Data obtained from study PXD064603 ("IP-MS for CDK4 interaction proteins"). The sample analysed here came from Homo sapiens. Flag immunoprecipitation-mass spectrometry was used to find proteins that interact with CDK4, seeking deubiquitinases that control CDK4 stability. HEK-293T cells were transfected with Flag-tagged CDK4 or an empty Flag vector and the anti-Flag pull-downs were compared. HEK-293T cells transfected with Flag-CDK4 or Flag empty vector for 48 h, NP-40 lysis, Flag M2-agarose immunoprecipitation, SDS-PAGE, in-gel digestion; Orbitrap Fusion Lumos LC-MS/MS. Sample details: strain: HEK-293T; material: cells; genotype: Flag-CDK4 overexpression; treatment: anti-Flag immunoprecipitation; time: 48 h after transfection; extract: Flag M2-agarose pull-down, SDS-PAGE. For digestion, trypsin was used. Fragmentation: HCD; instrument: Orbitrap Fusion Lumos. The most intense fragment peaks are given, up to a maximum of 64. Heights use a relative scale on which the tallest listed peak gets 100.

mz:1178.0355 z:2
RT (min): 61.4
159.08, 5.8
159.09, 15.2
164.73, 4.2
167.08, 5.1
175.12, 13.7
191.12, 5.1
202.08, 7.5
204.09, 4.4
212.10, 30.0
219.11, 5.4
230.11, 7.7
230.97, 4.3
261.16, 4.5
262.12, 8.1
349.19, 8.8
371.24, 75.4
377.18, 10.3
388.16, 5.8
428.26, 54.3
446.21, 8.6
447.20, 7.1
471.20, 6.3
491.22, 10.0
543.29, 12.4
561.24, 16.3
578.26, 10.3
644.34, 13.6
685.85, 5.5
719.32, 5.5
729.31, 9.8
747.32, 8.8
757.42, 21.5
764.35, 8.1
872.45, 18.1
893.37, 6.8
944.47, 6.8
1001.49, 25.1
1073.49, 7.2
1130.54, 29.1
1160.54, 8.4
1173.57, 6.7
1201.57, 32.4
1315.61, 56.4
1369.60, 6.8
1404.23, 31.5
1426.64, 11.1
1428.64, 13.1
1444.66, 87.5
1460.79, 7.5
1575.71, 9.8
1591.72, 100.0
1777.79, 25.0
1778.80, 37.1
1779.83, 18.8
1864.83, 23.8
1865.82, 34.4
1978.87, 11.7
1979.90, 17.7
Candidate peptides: {"ASAFNSWFENAEEDLTD(cam)PVR": "70%", "other": "30%"}
Measured neutral mass: 2354.056 Da
Peak labels: b2 at 159.08 | Imm-W at 159.09 | y1 at 175.12 | internal AF-CO at 191.12 | internal NS at 202.08 | b3-H2O at 212.10 | internal AF at 219.11 | b3 at 230.11 | internal FN at 262.12 | a4 at 349.19 | y3 at 371.24 | b4 at 377.18 | internal NSW at 388.16 | b5 at 491.22 | y4 at 543.29 | b6-NH3 at 561.24 | b6 at 578.26 | y5 at 644.34 | y6 at 757.42 | y7 at 872.45 | y8 at 1001.49 | y9 at 1130.54 | y10 at 1201.57 | y11 at 1315.61 | y12-H2O at 1426.64 | y12 at 1444.66 | y13 at 1591.72 | y14 at 1777.79 | y14 13C at 1778.80 | y15 at 1864.83 | y15 13C at 1865.82 | y16 at 1978.87